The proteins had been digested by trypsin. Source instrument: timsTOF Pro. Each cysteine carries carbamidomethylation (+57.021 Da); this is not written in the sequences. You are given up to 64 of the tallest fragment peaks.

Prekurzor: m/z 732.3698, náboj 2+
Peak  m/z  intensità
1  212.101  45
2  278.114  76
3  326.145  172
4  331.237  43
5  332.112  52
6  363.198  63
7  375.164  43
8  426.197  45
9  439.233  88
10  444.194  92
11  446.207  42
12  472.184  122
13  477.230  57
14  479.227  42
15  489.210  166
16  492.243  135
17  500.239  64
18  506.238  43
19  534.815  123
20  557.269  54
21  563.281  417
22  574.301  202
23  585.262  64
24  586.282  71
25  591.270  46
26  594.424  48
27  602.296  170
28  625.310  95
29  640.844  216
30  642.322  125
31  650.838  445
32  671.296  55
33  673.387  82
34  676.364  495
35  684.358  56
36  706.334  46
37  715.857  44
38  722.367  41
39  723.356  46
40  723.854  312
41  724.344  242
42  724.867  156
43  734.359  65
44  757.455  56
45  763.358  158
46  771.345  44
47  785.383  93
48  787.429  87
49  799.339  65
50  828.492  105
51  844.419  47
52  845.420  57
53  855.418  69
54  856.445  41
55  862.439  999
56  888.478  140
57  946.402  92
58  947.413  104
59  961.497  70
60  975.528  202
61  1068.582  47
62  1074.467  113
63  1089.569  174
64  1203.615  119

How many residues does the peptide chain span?
A total of 12 residues.

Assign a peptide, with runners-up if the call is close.
  YPNNIWLAESTR: 99%

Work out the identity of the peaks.
326.15 (int PNN), 363.20 (y3), 375.16 (b3), 439.23 (int PNNI), 472.18 (b4-NH3), 489.21 (b4), 492.24 (y4), 563.28 (y5), 574.30 (a5), 585.26 (b5-NH3), 602.30 (b5), 625.31 (int PNNIW), 642.32 (y11-NH3++), 650.84 (y11++), 676.36 (y6), 723.36 (precursor-H2O++), 723.85 (precursor-NH3++), 771.35 (b6-NH3), 845.42 (y7-NH3), 862.44 (y7), 975.53 (y8), 1089.57 (y9), 1203.62 (y10)